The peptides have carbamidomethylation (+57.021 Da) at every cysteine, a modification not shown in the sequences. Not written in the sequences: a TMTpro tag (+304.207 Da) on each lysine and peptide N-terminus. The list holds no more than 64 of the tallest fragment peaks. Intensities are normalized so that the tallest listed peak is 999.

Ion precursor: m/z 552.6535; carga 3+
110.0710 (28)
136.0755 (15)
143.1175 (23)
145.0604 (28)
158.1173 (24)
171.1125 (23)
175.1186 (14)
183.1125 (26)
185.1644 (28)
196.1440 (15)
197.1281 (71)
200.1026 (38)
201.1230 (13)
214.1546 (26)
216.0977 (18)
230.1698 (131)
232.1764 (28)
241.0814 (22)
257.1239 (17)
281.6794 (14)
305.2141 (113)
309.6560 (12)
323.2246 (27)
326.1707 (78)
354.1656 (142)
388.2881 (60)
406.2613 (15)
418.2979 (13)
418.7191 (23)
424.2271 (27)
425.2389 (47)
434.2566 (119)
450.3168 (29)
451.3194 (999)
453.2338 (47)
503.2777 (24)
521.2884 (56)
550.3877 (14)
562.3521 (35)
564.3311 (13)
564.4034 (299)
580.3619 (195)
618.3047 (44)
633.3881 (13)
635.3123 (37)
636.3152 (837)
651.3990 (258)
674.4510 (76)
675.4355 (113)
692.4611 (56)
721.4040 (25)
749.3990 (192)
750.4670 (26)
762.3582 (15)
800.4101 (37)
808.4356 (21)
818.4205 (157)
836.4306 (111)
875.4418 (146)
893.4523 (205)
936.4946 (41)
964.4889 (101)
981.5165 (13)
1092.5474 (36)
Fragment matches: 451.3194 y1 | 564.4034 y2 | 692.4611 y3 | 434.2566 b1 | 521.2884 b2 | 636.3152 b3 | 749.3990 b4 | 836.4306 b5 | 893.4523 b6 | 964.4889 b7 | 1092.5474 b8 | 674.4510 y3-H2O | 675.4355 y3-NH3 | 503.2777 b2-H2O | 618.3047 b3-H2O | 818.4205 b5-H2O | 875.4418 b6-H2O | 406.2613 a1 | 721.4040 a4 | 808.4356 a5 | 936.4946 a7 | 145.0604 SG internal | 183.1125 LS-H2O internal | 200.1026 AQ internal | 201.1230 LS internal | 216.0977 SGA internal | 257.1239 GAQ internal | 305.2141 intact tag
Peptide call: ESDLSGAQIK [high, 99%]
Precursor mass error: -0.0 ppm
Protein match: Lamin-B1 (Lmnb1, P14733)
Location: 126-135
Taxon: Mus musculus
Residues whose order the peaks leave open: none

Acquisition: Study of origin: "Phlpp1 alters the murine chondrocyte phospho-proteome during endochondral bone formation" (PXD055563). The sample was sourced from Mus musculus. The sample: material: chondrocytes; extract: total protein (unenriched); fraction: 10. Protein digestion was performed with trypsin. Instrument | Orbitrap Fusion Lumos.